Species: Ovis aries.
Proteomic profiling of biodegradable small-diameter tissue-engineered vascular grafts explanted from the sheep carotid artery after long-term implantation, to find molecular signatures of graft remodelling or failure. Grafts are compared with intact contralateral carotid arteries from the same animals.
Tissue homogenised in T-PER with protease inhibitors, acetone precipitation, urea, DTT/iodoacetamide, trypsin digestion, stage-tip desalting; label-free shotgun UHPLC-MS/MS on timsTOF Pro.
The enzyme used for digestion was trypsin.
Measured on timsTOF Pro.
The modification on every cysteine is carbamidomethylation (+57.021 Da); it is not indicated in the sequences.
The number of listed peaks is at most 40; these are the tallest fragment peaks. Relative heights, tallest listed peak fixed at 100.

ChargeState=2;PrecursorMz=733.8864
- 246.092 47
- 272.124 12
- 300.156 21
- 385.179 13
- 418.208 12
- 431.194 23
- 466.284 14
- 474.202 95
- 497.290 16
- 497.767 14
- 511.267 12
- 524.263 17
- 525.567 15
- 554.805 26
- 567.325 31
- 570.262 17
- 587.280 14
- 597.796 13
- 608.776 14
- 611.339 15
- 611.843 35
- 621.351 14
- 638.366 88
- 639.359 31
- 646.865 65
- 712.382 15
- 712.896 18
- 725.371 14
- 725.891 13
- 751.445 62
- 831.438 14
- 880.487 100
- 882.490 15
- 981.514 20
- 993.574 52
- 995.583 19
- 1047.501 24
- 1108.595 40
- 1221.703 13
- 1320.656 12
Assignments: 246.092 (b2), 300.156 (internal-ALD), 466.284 (y3), 474.202 (b4), 497.290 (y8++), 554.805 (y9++), 567.325 (y4), 587.280 (b5), 611.339 (y10++), 638.366 (y5), 646.865 (y11++), 725.371 (precursor-NH3++), 751.445 (y6), 880.487 (y7), 993.574 (y8), 1108.595 (y9), 1221.703 (y10), 1320.656 (b11)
Rank 1: [Carbamyl]-MALDIEIATYRK
Confidence in the match: strong, 90%
Elemental formula: C64H107N17O20S
Monoisotopic mass: 1465.7599 Da
Mass error: -1.1 ppm
Intensity explained: 66%
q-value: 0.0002